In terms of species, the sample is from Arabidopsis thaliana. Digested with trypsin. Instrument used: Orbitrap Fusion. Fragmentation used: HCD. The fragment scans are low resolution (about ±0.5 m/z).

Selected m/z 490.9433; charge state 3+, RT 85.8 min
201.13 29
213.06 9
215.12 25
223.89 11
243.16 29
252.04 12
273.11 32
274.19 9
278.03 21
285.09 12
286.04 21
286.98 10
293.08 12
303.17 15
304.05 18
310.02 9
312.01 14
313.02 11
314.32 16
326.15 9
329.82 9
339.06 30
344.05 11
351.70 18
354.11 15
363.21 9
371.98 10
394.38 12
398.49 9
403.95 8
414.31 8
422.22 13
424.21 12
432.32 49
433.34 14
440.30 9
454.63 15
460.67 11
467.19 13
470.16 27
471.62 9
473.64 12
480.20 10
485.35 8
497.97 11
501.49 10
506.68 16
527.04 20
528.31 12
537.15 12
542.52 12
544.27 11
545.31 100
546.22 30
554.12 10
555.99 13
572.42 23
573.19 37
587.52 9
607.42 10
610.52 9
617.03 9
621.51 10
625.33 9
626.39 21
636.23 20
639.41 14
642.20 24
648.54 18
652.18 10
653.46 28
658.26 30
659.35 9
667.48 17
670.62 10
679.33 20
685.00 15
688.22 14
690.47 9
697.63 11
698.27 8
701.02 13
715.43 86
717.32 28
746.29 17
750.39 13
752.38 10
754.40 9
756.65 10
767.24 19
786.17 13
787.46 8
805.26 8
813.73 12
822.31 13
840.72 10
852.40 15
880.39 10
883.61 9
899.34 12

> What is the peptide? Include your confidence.
LSLEELAGLLEQR
Confidence in the match: very strong
Also possible: n/a

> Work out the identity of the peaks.
y2 (303.17), y3 (432.32), y4 (545.31), y4^2 (273.11), y6 (715.43), b2 (201.13), b3 (314.32), y4-NH3 (528.31), y3 M+1 (433.34), y4 M+1 (546.22)

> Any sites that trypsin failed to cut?
No, none.

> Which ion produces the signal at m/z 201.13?
You are looking at b2 at m/z 201.13, which corresponds to the first 2 residues (LS), charge 1+.

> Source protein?
1-phosphatidylinositol-3-phosphate 5-kinase FAB1A (FAB1A, Q0WUR5), residues 1058 to 1070 (not unique: other genes encoding it, 3).